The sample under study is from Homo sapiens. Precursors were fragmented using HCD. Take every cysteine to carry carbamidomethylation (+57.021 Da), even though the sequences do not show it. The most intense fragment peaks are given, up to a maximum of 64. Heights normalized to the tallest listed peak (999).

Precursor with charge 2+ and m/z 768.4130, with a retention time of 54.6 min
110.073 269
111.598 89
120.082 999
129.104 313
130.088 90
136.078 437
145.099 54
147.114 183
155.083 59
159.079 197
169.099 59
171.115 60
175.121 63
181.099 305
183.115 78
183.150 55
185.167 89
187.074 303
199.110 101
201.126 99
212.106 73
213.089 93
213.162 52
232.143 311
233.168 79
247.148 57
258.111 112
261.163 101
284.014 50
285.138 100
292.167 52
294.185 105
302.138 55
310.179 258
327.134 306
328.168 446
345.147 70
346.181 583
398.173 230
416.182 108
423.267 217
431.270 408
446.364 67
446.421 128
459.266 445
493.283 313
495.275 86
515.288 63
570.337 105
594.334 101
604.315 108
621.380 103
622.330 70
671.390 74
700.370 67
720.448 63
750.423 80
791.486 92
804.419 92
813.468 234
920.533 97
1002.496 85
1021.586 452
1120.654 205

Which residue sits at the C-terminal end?
Lysine (K)

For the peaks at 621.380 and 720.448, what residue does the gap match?
Here the gap is 99.068, a match for valine (V) with its residue mass of 99.068.

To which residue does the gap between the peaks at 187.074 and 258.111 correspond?
Spacing 71.037 -> alanine (A), residue mass 71.037.

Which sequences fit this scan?
  DAASAVTEAVKAQFK (confident)

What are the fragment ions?
y1	147.114
y2	294.185
y4	493.283
y5	621.380
y6	720.448
y7	791.486
y8	920.533
y9	1021.586
y10	1120.654
b2	187.074
b3	258.111
b4	345.147
b5	416.182
y1-H2O	129.104
y1-NH3	130.088
b4-H2O	327.134
b5-H2O	398.173
a2	159.079
internal TEA	302.138
Imm-F	120.082